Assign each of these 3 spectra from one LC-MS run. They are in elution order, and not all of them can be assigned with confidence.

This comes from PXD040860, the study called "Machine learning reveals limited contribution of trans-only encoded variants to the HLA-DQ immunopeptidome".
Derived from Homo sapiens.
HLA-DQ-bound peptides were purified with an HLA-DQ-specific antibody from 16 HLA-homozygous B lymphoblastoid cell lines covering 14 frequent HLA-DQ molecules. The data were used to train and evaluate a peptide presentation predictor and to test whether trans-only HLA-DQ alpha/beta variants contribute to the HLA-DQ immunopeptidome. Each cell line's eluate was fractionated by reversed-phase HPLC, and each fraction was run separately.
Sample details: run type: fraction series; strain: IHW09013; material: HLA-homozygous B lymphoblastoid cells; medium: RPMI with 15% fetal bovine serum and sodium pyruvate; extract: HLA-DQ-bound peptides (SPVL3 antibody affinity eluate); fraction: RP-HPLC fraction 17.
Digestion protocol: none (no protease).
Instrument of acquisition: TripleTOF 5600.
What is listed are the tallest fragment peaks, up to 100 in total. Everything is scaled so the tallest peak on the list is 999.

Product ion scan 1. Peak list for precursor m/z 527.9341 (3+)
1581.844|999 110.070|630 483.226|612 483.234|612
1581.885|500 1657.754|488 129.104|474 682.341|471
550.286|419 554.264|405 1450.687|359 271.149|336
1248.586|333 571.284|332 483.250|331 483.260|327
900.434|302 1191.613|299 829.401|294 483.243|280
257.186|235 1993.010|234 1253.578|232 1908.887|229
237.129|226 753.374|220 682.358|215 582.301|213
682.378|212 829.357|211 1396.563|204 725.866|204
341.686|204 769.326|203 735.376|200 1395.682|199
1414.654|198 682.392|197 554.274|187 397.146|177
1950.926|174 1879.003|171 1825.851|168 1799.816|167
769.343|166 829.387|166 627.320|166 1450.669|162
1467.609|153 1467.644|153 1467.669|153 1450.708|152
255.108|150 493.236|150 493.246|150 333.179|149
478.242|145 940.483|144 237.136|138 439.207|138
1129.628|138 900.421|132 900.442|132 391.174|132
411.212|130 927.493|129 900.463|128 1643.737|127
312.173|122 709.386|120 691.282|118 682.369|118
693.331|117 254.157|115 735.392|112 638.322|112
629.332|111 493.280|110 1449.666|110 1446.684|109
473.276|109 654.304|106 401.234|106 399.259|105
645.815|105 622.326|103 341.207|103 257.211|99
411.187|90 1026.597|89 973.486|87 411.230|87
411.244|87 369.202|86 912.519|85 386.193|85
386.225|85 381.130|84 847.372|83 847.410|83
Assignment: NPRDAKACVVHGSDL
Assignment confidence: highly likely
Elemental formula: C65H108N22O22S; Calculated monoisotopic mass: 1580.7729 Da; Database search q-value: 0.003; From protein: Sodium/potassium-transporting ATPase subunit alpha-1 (ATP1A1, P05023); Measured neutral mass: 1580.780 Da
Peak identities: y(4) 391.174, y(6) 627.320, y(8) 829.387, y(9) 900.421, y(11) 2+ 550.286, b(4) 483.234, b(5) 554.264, b(6) 682.358, b(6) 2+ 341.686, b(7) 753.374, b(9) 2+ 478.242, b(11) 1191.613, b(12) 1248.586, b(14) 1450.687, b(14) 2+ 725.866, y(14)-NH3 1450.708, b(6)-NH3 2+ 333.179, b(7)-H2O 735.392, int(HGSD) 397.146, int(CVVH) 439.207, imm. H 110.070

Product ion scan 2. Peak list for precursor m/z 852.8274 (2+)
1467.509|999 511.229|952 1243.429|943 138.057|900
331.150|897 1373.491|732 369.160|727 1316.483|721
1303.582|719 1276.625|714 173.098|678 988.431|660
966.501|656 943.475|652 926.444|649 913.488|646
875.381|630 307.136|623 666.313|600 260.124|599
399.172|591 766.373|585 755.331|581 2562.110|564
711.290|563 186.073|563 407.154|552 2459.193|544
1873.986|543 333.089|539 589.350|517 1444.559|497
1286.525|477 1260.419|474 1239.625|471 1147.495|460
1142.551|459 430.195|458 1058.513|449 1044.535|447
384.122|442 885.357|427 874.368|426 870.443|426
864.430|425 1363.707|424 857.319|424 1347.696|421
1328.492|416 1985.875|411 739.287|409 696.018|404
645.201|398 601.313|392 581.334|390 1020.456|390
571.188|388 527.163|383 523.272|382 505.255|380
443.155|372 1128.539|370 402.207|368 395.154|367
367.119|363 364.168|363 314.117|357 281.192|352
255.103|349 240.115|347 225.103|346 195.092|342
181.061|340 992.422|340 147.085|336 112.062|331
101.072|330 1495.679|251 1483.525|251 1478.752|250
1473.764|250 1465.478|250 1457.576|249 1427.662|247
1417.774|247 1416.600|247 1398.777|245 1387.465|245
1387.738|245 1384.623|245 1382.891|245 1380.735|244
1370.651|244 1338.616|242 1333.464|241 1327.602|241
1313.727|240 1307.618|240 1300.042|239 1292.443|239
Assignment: no peptide assigned
Measured neutral mass: 1703.640 Da

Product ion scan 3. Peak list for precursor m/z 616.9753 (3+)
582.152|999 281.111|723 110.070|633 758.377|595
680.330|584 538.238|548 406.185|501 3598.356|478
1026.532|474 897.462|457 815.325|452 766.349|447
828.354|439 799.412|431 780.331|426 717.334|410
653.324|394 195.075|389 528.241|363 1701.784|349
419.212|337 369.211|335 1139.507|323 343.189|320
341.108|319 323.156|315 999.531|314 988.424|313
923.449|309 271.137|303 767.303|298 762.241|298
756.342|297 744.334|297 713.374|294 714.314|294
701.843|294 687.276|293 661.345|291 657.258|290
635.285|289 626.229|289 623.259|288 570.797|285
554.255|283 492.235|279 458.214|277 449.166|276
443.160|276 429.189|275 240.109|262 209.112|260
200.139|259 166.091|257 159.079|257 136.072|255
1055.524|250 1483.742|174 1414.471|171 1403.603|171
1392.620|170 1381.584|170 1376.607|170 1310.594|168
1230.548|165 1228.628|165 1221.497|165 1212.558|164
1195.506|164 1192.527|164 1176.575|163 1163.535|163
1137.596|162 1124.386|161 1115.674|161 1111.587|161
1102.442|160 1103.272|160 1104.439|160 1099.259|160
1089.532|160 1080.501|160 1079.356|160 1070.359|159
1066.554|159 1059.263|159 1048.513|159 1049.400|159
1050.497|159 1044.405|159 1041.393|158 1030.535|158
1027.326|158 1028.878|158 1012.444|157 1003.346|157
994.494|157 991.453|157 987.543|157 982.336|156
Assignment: no confident match
Measured neutral mass: 1847.904 Da